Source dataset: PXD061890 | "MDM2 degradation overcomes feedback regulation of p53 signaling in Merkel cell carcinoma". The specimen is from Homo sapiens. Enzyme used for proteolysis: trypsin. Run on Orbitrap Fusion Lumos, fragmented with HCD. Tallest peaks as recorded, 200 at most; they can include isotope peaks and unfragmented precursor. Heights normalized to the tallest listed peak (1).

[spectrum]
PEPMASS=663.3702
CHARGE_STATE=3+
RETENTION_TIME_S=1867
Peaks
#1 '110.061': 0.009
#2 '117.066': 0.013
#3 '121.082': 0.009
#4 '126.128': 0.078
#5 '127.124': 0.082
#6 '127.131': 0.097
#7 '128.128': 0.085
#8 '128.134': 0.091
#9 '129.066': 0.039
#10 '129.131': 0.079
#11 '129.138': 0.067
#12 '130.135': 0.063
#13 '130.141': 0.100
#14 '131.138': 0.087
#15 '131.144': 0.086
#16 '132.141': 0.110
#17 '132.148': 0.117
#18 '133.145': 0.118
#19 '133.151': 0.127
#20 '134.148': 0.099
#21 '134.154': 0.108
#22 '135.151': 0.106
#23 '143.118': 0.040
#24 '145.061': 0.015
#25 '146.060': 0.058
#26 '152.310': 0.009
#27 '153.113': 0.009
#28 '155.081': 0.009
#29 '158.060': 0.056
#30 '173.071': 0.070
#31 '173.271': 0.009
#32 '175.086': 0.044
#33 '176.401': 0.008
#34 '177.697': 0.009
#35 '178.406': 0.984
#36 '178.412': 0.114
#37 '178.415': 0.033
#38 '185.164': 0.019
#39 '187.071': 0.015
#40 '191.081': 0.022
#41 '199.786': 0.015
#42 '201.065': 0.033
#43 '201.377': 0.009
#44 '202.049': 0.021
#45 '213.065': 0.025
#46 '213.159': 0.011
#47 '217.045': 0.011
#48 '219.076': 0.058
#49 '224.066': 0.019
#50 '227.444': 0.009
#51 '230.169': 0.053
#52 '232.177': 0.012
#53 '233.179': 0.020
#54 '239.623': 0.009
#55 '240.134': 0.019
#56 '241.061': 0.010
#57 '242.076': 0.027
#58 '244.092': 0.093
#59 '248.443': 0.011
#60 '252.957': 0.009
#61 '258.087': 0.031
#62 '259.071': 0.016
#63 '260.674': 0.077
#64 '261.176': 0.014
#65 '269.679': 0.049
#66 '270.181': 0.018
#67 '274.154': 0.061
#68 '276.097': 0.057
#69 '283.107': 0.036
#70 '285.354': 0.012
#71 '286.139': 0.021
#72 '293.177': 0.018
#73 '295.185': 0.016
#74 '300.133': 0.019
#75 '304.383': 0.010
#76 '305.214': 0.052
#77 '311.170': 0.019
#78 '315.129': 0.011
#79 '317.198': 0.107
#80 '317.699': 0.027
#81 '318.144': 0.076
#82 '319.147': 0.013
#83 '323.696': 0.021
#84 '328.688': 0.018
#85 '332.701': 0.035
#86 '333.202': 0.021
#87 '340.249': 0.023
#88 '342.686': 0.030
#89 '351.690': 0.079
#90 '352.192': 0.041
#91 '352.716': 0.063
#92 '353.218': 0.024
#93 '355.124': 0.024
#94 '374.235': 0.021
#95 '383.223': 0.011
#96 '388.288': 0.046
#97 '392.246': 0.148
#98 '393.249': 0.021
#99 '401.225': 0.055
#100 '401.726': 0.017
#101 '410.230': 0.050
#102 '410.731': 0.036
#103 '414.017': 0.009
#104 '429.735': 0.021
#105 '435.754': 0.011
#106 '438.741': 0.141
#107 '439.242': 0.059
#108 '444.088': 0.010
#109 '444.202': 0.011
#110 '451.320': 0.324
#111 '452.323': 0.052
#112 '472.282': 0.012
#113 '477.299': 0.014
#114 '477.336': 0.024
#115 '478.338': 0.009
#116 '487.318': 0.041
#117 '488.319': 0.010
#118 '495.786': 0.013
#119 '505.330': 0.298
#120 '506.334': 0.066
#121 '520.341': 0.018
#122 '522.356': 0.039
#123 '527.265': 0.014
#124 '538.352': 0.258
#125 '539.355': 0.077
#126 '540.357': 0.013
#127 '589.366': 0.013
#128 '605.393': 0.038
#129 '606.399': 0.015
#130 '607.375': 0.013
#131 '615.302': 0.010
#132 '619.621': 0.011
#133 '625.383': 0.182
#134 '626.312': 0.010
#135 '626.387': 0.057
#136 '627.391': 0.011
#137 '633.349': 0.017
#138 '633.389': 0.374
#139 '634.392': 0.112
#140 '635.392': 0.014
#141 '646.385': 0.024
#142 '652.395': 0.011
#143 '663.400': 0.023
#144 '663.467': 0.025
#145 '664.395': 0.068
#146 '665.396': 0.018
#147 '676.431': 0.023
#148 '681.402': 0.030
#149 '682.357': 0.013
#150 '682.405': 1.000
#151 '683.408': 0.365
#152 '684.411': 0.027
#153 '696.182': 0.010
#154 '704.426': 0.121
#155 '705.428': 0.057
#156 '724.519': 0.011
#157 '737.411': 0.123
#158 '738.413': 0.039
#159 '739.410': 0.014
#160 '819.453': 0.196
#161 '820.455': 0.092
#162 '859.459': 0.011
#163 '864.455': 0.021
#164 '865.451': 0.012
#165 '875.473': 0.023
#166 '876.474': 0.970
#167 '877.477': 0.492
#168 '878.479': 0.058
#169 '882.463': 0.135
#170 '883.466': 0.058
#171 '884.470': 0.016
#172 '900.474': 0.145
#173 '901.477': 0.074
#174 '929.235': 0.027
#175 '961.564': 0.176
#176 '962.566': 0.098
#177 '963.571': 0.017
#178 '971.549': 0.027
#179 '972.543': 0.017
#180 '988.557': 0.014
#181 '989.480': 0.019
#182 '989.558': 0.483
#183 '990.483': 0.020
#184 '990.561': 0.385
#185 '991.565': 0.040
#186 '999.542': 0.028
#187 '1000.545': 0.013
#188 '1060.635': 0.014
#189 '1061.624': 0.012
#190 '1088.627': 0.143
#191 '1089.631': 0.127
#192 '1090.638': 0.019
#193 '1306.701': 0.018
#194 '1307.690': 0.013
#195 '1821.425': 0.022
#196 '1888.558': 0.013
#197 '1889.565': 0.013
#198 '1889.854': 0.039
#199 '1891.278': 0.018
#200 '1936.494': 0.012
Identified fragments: 451.320 -> y1 +K(tmtpro) | 538.352 -> y2 +S | 269.679 -> y2^2 | 625.383 -> y3 +S | 682.405 -> y4 +G | 900.474 -> y5 +W(diox) | 999.542 -> y6 +V | 392.246 -> b1 +(tmtpro)-S | 505.330 -> b2 +I | 633.389 -> b3 +Q | 704.426 -> b4 +A | 819.453 -> b5 +D | 876.474 -> b6 +G | 989.558 -> b7 +L | 1088.627 -> b8 +V | 1306.701 -> b9 +W(diox) | 520.341 -> y2-18 | 260.674 -> y2-18^2 | 607.375 -> y3-18 | 664.395 -> y4-18 | 332.701 -> y4-18^2 | 882.463 -> y5-18 | 487.318 -> b2-18 | 971.549 -> b7-18 | 477.336 -> a2 | 605.393 -> a3 | 676.431 -> a4 | 961.564 -> a7 | 1060.635 -> a8 | 117.066 -> int(GS-28) | 145.061 -> int(GS) | 185.164 -> int(LV-28) | 187.071 -> int(AD) | 213.159 -> int(LV) | 244.092 -> int(ADG) | 270.181 -> int(GLV) | 276.097 -> int(W(diox)G) | 286.139 -> int(DGL) | 315.129 -> int(QAD) | 318.144 -> int(VW(diox)) | 305.214 -> tag ion | 126.128 -> reporter | 127.124 -> reporter | 127.131 -> reporter | 128.128 -> reporter | 128.134 -> reporter | 129.131 -> reporter | 129.138 -> reporter | 130.135 -> reporter | 130.141 -> reporter | 131.138 -> reporter | 131.144 -> reporter | 132.141 -> reporter | 132.148 -> reporter | 133.145 -> reporter | 133.151 -> reporter | 134.148 -> reporter | 134.154 -> reporter | 135.151 -> reporter | 261.176 -> y2-18^2 iso1 | 319.147 -> int(VW(diox)) iso1 | 333.202 -> y4-18^2 iso1 | 393.249 -> b1 iso1 | 452.323 -> y1 iso1 | 478.338 -> a2 iso1 | 488.319 -> b2-18 iso1 | 506.334 -> b2 iso1 | 539.355 -> y2 iso1 | 540.357 -> y2 iso2 | 606.399 -> a3 iso1 | 626.387 -> y3 iso1 | 627.391 -> y3 iso2 | 634.392 -> b3 iso1 | 635.392 -> b3 iso2 | 665.396 -> y4-18 iso1 | 683.408 -> y4 iso1 | 684.411 -> y4 iso2 | 705.428 -> b4 iso1 | 820.455 -> b5 iso1 | 877.477 -> b6 iso1 | 878.479 -> b6 iso2 | 883.466 -> y5-18 iso1 | 884.470 -> y5-18 iso2 | 901.477 -> y5 iso1 | 962.566 -> a7 iso1 | 963.571 -> a7 iso2 | 990.561 -> b7 iso1 | 991.565 -> b7 iso2 | 1000.545 -> y6 iso1 | 1089.631 -> b8 iso1 | 1090.638 -> b8 iso2
First choice: (tmtpro)-SIQADGLVW(diox)GSSK(tmtpro)
Probability: 90%
Mods: a TMTpro tag on the N-terminus, dioxidation on W9 and a TMTpro tag on K13
Theoretical neutral mass: 1987.0872 Da
Cleavages seen: 12 of 12
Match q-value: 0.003
From protein: Elongation factor 1-beta (EEF1B2, P24534)
Protein positions: 164-176
Species: Homo sapiens